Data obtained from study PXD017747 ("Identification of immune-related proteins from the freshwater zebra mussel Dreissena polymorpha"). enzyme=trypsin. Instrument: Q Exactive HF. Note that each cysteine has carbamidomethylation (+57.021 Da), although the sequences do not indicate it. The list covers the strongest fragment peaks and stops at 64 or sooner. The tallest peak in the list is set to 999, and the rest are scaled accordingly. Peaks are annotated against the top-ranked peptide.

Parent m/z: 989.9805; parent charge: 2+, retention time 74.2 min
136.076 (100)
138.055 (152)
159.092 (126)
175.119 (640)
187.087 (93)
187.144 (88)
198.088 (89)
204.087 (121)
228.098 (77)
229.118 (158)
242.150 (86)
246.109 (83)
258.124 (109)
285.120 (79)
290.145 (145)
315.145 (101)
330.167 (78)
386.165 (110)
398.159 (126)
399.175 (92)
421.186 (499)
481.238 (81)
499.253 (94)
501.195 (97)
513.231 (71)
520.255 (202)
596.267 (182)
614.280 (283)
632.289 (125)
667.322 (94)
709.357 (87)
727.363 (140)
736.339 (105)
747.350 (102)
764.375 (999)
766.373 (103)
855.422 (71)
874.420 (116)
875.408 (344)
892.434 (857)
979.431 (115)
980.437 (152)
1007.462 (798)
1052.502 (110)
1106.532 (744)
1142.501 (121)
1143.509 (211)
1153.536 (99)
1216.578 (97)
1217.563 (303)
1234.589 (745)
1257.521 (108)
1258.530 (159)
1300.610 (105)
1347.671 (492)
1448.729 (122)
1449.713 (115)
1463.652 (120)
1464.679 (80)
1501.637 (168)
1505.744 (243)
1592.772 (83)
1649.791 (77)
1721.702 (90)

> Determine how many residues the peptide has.
Number of residues: 18.

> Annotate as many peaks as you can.
175.12 = y1, 290.15 = y2, 421.19 = y3, 520.26 = y4, 667.32 = y5, 764.38 = y6, 892.43 = y7, 1007.46 = y8, 1106.53 = y9, 1234.59 = y10, 1347.67 = y11, 1448.73 = y12, 1505.74 = y13, 1592.77 = y14, 1649.79 = y15, 229.12 = b2, 330.17 = b3, 632.29 = b7, 747.35 = y6-17, 874.42 = y7-18, 875.41 = y7-17, 1216.58 = y10-18, 1217.56 = y10-17, 513.23 = b6-18, 614.28 = b7-18, 727.36 = b8-18, 855.42 = b9-18, 228.10 = int TGS-18, 242.15 = int LQ, 246.11 = int TGS

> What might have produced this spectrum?
LDTGSGTLQVDQPFVMDR [0.99]

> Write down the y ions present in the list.
y1, y2, y3, y4, y5, y6, y7, y8, y9, y10, y11, y12, y13, y14 and y15.